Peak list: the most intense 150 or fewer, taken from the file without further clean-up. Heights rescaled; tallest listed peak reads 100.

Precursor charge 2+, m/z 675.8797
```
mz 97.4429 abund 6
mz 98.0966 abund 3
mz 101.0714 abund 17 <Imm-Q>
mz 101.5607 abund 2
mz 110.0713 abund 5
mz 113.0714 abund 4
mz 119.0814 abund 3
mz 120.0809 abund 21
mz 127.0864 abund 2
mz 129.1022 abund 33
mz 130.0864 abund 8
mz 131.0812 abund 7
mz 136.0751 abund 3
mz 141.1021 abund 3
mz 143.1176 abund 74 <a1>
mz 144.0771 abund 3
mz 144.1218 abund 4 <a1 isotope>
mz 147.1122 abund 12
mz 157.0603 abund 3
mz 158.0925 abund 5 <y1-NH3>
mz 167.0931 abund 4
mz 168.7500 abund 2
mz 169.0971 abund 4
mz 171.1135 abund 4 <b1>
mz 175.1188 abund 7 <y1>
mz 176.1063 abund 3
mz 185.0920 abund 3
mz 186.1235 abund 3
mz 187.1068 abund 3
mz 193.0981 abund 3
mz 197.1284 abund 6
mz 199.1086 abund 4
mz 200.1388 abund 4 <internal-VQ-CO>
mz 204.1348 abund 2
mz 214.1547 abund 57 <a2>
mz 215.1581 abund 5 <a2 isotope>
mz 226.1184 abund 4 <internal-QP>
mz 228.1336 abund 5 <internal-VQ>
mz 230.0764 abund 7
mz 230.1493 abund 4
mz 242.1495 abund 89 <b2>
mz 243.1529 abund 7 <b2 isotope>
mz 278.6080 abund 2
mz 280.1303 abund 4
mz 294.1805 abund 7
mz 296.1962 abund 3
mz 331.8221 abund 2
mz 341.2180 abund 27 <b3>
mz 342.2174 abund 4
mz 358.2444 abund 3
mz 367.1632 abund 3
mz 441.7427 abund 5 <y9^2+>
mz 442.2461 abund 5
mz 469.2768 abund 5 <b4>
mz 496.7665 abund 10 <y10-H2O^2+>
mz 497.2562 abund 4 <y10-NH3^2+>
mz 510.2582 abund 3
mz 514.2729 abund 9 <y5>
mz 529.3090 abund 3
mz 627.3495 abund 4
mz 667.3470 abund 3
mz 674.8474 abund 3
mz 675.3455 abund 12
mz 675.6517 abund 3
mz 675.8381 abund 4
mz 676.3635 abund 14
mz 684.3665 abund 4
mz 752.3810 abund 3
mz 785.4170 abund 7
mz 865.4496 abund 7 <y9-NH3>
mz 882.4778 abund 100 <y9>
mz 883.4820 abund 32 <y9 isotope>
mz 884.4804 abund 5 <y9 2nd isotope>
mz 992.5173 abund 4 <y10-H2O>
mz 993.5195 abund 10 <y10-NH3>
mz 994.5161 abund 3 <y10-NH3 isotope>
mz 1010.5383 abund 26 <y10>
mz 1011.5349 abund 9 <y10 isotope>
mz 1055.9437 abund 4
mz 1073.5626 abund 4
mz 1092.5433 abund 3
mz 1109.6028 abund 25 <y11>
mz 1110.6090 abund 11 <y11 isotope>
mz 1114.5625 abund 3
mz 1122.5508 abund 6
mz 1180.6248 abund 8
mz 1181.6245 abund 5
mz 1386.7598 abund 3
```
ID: (cam)-IAVQPGTLGPQGR - probable, 85%
Modifications: carbamidomethylation on the N-terminus
Calculated mass: 1349.7415 Da
Backbone bonds with an ion: 6 of 12
Protein: Collagen alpha-2(IV) chain (Col4a2, P08122)

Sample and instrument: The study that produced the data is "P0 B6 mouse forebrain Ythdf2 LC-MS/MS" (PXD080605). Taxon: Mus musculus. The sample: strain: C57BL/6; material: forebrain; time: postnatal day 0; genotype: Mettl14 conditional knockout (Nestin-Cre); treatment: Ythdf2 antibody pull-down; extract: co-immunoprecipitation, in-gel digest. Proteins were subjected to digestion with trypsin. Spectra were acquired by HCD fragmentation; the instrument was Q Exactive Plus.